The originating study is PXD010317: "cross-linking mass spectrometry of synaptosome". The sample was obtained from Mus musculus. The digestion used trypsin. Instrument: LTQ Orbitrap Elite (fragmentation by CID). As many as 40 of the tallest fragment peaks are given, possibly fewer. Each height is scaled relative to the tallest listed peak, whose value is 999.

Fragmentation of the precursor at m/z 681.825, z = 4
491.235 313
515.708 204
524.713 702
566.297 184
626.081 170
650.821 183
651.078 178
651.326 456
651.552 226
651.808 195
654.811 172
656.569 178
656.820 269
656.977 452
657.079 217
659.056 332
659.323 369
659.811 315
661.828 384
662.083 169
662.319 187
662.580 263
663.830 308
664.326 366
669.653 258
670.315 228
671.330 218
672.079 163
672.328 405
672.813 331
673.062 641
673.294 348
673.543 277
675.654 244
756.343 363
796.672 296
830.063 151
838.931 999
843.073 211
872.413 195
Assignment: GPRPC[+57.0215]TSPQPLRESLPSEDDSDQR (prob. 60%) or other (prob. 40%)
Peaks accounted for:
  491.235 b9(2+)
  515.708 y9-H2O(2+)
  524.713 y9(2+)
  656.977 y17(3+)
  756.343 b7
  838.931 b15(2+)
  872.413 y15(2+)